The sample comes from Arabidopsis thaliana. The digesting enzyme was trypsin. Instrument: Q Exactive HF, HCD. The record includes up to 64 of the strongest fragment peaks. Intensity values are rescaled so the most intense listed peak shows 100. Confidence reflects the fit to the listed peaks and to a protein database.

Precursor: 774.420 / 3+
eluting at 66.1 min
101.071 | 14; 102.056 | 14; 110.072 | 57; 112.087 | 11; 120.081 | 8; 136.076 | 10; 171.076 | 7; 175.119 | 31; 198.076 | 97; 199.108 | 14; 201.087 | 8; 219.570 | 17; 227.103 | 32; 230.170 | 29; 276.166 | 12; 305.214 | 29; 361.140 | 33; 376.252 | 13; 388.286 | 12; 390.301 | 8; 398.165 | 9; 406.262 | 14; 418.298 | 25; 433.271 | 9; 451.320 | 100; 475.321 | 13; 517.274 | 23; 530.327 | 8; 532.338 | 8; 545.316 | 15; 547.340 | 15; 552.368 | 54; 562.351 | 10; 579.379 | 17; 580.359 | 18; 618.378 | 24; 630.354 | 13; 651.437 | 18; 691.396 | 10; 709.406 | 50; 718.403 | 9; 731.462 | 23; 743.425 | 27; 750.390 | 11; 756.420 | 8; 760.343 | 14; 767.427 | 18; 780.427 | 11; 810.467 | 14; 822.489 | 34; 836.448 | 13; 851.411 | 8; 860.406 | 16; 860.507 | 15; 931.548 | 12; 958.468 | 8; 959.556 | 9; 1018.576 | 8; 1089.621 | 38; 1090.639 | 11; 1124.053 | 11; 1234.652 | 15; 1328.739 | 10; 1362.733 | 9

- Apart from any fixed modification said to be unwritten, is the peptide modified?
  Yes, modified as follows: a TMTpro tag on the N-terminus and a TMTpro tag on K15.

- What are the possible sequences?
  (+304.21)-IEALEASTDQHIEEK(+304.21)
P(correct): 99%

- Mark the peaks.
  101.071 -> immonium Q | 102.056 -> immonium E | 110.072 -> immonium H | 305.214 -> intact tag | 390.301 -> a1 | 418.298 -> b1 | 451.320 -> y1 | 547.340 -> b2 | 562.351 -> y2-H2O | 580.359 -> y2 | 618.378 -> b3 | 691.396 -> y3-H2O | 709.406 -> y3 | 731.462 -> b4 | 750.390 -> b11²⁺ | 822.489 -> y4 | 860.507 -> b5 | 931.548 -> b6 | 959.556 -> y5 | 1018.576 -> b7 | 1234.652 -> b9

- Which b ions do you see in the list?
  b1, b2, b3, b4, b5, b6, b7, b9 and b11.

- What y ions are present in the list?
  y1, y2, y3, y4 and y5.

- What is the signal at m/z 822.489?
  m/z: 822.489 | Ion: y4 | Description: the last 4 residues (IEEK), charge 1+

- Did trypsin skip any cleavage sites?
  The peptide contains none.